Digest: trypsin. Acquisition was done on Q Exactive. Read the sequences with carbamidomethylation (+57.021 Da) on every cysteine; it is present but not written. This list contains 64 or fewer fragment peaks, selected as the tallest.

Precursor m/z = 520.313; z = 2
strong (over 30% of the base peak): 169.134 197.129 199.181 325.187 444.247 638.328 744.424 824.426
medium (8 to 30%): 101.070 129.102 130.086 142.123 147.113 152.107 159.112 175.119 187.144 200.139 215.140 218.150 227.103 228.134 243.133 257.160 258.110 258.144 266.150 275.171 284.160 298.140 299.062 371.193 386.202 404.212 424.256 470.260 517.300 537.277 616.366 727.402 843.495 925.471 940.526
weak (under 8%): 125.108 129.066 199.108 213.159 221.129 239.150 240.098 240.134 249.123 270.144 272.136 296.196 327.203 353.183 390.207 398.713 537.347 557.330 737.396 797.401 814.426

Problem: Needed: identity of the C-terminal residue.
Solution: Residue: lysine (K).

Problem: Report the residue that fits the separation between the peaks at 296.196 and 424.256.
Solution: The gap is 128.060, which matches glutamine (Q), residue mass 128.059.

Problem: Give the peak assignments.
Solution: 147.113: y1+, 275.171: y2+, 404.212: y3+, 517.300: y4+, 616.366: y5+, 744.424: y6+, 843.495: y7+, 197.129: b2+, 296.196: b3+, 424.256: b4+, 129.102: y1-H2O+, 130.086: y1-NH3+, 257.160: y2-H2O+, 258.144: y2-NH3+, 386.202: y3-H2O+, 727.402: y6-NH3+, 169.134: a2+, 325.187: int. PVQ, 327.203: int. VQV, 353.183: int. LEQ-H2O, 371.193: int. LEQ, 470.260: int. QVLE, 101.070: Q immonium

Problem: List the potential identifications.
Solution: VPVQVLEQK
Est. probability: 99%